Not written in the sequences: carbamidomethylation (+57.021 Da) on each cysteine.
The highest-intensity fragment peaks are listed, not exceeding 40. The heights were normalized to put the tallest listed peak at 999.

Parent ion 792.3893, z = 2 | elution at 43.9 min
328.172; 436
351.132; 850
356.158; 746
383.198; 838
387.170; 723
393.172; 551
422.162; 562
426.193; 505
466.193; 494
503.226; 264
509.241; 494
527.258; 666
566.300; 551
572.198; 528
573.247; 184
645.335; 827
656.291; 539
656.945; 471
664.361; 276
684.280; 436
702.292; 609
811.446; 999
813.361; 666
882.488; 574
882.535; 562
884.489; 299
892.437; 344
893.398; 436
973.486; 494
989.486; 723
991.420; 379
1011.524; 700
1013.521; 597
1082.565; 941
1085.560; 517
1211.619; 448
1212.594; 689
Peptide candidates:
#1 GDSIEAEAFAYLAAR, highly likely
Precursor mass error: +0.8 ppm | Explained intensity: 25% | Bonds covered: 6 of 14 | Protein: Anhydro-N-acetylmuramic acid kinase (anmK, Q9A757) | Position in protein: 327-341 | Residues the ladder does not order: G1-I4, F9-A10, Y11-R15
Interpreted peaks: 811.446 y7 | 882.488 y8 | 1011.524 y9 | 1082.565 y10 | 1211.619 y11 | 573.247 b6 | 702.292 b7 | 991.420 b10 | 684.280 b7-H2O

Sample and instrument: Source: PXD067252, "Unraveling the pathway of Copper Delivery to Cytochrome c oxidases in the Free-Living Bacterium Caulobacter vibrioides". The biological material was derived from Caulobacter vibrioides NA1000. Sample conditions: strain: NA1000; material: whole cells. Protease for the digest: trypsin. Instrument for these spectra: timsTOF Pro.